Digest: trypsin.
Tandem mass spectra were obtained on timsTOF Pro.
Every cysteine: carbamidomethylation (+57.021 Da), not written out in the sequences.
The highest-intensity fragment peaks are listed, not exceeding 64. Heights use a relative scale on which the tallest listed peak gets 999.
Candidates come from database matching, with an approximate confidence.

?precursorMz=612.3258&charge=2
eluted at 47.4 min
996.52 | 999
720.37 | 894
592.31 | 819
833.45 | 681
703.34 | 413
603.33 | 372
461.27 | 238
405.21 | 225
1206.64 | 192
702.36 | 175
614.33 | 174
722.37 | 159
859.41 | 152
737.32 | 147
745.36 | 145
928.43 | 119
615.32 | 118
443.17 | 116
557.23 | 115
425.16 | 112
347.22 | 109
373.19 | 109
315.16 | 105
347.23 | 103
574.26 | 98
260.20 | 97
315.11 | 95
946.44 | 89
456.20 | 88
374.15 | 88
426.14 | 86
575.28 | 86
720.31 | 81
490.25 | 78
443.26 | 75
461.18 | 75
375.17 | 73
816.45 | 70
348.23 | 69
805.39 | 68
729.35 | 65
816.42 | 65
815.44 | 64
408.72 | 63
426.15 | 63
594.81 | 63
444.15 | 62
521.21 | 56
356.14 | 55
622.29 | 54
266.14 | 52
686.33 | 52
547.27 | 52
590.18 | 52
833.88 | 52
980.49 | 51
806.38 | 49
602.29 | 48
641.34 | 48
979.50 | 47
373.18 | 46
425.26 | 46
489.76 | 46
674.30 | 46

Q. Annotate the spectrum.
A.
  260.20 y(2)+ +LK
  461.27 y(4)+ +NS
  592.31 y(5)+ +M
  720.37 y(6)+ +Q
  833.45 y(7)+ +L
  996.52 y(8)+ +Y
  443.26 y(4)-H2O+
  575.28 y(5)-NH3+
  702.36 y(6)-H2O+
  703.34 y(6)-NH3+
  815.44 y(7)-H2O+
  408.72 y(7)-NH3++
  489.76 y(8)-H2O++
  490.25 y(8)-NH3++
  614.33 b(5)-H2O+
  859.41 b(7)-H2O+
  946.44 b(8)-H2O+
  373.19 int. LQM
  374.15 int. QMN
  405.21 int. YLQ
  461.18 int. QMNS

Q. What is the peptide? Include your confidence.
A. QVYLQMNSLK
Probability correct: 99%

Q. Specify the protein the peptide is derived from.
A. Ig-like domain-containing protein (A0A8C1LUN6, Cyprinus carpio), residues 119 to 128; it is shared, with other genes numbering 39.

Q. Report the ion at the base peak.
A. It is y(8)+ at m/z 996.52: the last 8 residues (YLQMNSLK), charge 1+.